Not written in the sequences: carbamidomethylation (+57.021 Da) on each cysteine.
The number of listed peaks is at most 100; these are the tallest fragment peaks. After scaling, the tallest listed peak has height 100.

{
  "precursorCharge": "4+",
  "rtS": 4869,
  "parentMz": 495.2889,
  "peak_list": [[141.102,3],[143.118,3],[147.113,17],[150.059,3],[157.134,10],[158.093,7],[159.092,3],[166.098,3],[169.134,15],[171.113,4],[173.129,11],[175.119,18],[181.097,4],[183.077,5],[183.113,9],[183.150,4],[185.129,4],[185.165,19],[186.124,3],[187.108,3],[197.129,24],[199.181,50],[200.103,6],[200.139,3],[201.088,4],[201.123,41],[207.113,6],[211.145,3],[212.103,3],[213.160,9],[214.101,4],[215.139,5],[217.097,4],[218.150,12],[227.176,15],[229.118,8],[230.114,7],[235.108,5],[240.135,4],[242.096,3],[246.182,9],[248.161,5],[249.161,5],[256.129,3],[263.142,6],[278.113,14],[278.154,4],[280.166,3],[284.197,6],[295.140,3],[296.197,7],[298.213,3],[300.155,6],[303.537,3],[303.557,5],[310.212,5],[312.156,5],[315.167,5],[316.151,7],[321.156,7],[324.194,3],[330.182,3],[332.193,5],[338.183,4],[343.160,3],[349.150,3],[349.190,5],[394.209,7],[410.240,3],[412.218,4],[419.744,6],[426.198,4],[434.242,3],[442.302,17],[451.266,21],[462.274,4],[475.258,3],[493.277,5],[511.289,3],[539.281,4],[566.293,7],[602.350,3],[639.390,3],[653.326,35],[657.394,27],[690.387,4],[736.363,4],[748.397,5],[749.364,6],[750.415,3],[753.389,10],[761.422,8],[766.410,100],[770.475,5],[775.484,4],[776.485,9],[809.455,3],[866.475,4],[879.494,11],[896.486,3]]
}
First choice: AQKPVDNITQIIGGTPVVK (0.90)
Molecular formula: C88H152N24O27; Matched intensity: 14%; Protein: Cysteine synthase (cysK, P63870); Organism: Staphylococcus aureus
Fragment matches: y7 at 657.394, y1 at 147.113, y4 at 442.302, y3^2+ at 173.129, b7 at 753.389, y2 at 246.182, b2 at 200.103, y8 at 770.475, b2-NH3 at 183.077, b8 at 866.475, b7-NH3 at 736.363, y7-H2O at 639.390, b9-H2O^2+ at 475.258

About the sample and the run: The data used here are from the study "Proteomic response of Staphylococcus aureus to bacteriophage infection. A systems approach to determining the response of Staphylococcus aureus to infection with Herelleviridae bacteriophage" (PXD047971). Sample from Staphylococcus aureus. The study asks how a phage-resistant clinical Staphylococcus aureus strain of sequence type 239 responds to infection with a Herelleviridae phage. Exponential cultures were either infected with phage vB_SauM-515A1 at MOI 10 or left uninfected for 30 min, in three biological replicates, and analysed by proteomics alongside transcriptomics. Cells were lysed with lysostaphin and deoxycholate, reduced with TCEP, alkylated with chloroacetamide, precipitated with chloroform-methanol, digested with trypsin and desalted on C18. Analysis was by nanoLC reversed-phase C18 on a Q Exactive HF-X with nano-ESI. Protease: trypsin.